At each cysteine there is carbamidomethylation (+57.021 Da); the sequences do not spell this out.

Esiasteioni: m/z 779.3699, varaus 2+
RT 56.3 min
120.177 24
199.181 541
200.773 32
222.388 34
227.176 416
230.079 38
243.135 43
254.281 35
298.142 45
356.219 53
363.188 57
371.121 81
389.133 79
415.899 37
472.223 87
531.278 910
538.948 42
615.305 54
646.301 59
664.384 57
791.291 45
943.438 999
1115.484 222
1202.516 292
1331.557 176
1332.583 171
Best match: LLESGDPEADPASEK - high
Molecular formula: C65H104N16O28
Calculated mass: 1556.7206 Da
Precursor error: +3.0 ppm
Share of listed intensity explained: 87%
Annotation:
a2 199.18
b2 227.18
int(LE) 243.14
int(PEA) 298.14
b3 356.22
y3 363.19
int(ESGD) 389.13
y9 2+ 472.22
y5 531.28
b6 615.31
y6 646.30
y9 943.44
y11 1115.48
y12 1202.52
y13 1331.56

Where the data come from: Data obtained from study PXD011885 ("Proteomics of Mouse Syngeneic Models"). Organism(s): Mus musculus. Digestion enzyme: trypsin. Acquisition: HCD on Q Exactive.